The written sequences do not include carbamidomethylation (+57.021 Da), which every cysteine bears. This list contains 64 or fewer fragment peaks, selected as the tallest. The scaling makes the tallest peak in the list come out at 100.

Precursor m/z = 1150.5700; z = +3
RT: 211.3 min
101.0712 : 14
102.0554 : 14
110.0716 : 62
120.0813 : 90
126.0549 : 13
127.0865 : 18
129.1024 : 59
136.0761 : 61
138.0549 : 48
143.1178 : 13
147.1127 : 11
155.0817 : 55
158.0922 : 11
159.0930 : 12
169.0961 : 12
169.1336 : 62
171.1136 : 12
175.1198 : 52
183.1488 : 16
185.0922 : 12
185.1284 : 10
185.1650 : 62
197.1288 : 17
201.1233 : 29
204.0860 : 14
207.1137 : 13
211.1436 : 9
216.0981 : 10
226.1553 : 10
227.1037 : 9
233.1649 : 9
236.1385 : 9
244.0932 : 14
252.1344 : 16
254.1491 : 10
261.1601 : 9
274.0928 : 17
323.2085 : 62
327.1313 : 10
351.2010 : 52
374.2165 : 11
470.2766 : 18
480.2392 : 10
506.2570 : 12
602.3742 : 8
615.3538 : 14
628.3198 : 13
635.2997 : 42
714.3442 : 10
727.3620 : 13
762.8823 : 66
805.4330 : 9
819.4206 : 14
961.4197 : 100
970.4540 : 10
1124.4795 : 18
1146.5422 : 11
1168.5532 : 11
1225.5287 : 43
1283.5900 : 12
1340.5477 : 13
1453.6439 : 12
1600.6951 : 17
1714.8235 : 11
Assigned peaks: 175.12 y1+, 506.26 y4+, 635.30 y5+, 961.42 y8+, 1124.48 y9+, 1225.53 y10+, 1340.55 y11+, 1453.64 y12+, 1600.70 y13+, 158.09 y1-NH3+, 1168.55 y20-NH3++, 185.17 a2+, 252.13 internal PGP, 254.15 internal VPG, 327.13 internal PND, 351.20 internal VPGP, 102.06 immonium E, 110.07 immonium H, 120.08 immonium F, 136.08 immonium Y
Sequence: LVPGPVFGSKDNFHGLAIFLDTYPNDETTER - probable, 90%
Precursor mass error: -1.7 ppm
Intensity explained: 46%
Source protein: Vesicular integral-membrane protein VIP36 (LMAN2, Q12907)
Position in protein: 142-172
Taxon: Homo sapiens
Neutral mass: 3448.688 Da

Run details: Sample: Homo sapiens. Digestion of the proteins employed trypsin. Spectra were acquired by HCD fragmentation.